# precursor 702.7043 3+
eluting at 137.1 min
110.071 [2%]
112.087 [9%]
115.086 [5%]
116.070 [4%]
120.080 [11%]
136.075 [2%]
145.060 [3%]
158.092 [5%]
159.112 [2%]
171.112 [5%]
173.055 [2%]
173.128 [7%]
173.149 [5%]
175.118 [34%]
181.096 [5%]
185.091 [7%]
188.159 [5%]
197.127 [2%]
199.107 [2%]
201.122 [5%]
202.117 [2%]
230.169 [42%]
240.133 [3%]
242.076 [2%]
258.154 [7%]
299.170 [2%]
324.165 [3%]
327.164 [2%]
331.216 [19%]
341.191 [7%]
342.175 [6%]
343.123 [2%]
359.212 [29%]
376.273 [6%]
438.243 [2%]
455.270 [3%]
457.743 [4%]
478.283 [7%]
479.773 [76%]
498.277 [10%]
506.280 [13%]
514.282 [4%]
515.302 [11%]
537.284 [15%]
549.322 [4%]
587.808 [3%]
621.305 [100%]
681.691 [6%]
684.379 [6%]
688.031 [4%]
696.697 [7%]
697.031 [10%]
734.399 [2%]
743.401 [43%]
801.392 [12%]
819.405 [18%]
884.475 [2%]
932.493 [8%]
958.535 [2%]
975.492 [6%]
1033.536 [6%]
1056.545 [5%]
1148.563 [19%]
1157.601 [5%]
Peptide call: [TMT6plex]-EFDPTITDGSLSVPSRR
Confidence in the match: 99%
Chemical formula: C88[13C]4H149N24[15N]O31
Monoisotopic mass: 2105.0956 Da
Explained intensity: 86%
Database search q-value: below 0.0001
Protein match: Non-muscle caldesmon (Cald1, Q62736)
Location: 114-130
Order not shown by the fragments: P4-T5, G9-V13, P14-S15
Fragment matches: 112.087 -> imm(R-NH3), 120.080 -> imm(F), 145.060 -> int GS, 158.092 -> y1-NH3, 171.112 -> int PT-CO, 173.055 -> int DG, 173.128 -> int SL-CO, 175.118 -> y1, 181.096 -> int PT-H2O, 185.091 -> int PS, 197.127 -> int VP, 199.107 -> int PT, 201.122 -> int SL, 230.169 -> whole tag, 258.154 -> y4++, 331.216 -> y2, 341.191 -> int PSR, 359.212 -> b1, 478.283 -> a2, 479.773 -> y9++, 498.277 -> y4-NH3, 506.280 -> b2, 515.302 -> y4, 537.284 -> y10++, 587.808 -> y11++, 621.305 -> b3, 684.379 -> y6-NH3, 696.697 -> parent-H2O+++, 697.031 -> parent-NH3+++, 734.399 -> y14-H2O++, 743.401 -> y14++, 801.392 -> b5-H2O, 819.405 -> b5, 932.493 -> b6, 958.535 -> y9, 1033.536 -> b7, 1056.545 -> y10-NH3, 1148.563 -> b8

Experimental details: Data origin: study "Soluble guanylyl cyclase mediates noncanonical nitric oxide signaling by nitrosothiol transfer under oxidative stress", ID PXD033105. Organisms in this study: Mus musculus and Rattus norvegicus. The digest was prepared with trypsin. Mass spectrometer used: Q Exactive HF.